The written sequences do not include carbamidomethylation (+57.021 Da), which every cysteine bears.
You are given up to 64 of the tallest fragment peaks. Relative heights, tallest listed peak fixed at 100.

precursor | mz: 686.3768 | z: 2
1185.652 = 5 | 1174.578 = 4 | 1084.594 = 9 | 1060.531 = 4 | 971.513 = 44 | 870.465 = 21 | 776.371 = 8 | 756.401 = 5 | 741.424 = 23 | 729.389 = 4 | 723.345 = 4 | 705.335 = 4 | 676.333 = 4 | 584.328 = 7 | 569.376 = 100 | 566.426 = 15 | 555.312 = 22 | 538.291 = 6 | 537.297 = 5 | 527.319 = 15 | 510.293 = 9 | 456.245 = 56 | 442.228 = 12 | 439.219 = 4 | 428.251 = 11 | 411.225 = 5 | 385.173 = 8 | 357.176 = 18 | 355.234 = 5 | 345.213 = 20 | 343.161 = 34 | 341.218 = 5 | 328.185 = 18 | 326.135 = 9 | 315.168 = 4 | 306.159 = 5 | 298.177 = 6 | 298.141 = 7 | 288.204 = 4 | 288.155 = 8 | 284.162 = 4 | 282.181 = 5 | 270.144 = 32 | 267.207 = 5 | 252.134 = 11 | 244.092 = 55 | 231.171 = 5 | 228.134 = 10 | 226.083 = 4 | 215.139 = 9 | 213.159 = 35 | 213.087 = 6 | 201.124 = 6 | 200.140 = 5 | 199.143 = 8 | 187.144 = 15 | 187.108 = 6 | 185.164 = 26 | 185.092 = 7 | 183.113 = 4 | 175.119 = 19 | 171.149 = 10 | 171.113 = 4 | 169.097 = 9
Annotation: [(175.119, "y1+ +R"), (288.204, "y2+ +L"), (569.376, "y5+ +PAL"), (741.424, "y7+ +GD"), (870.465, "y8+ +E"), (971.513, "y9+ +T"), (1084.594, "y10+ +L"), (1185.652, "y11+ +T"), (187.108, "b2+ +VS"), (288.155, "b3+ +T"), (584.328, "y11-H2O++"), (169.097, "b2-H2O+"), (270.144, "b3-H2O+"), (282.181, "int(PAL)")]
Sequence: VSTLTEGDPALLR
Confidence in the match: very strong
Competing matches: nothing close
Error: -1.1 ppm; Intensity explained: 34%; Cleavages seen: 8 of 12; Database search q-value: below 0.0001; From protein: Oxidoreductase, FAD-binding protein (SPOA0209, Q5LL20); Position in protein: 217-229; Protein's organism: Ruegeria pomeroyi; Observed mass: 1370.739 Da

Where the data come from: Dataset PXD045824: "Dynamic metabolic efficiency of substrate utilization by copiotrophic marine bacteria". The study covers Alteromonas macleodii and Ruegeria pomeroyi DSS-3. Sample conditions: strain: DSS-3; material: cells; medium: acetate. The digest was prepared with trypsin. The instrument in this experiment was Orbitrap Fusion.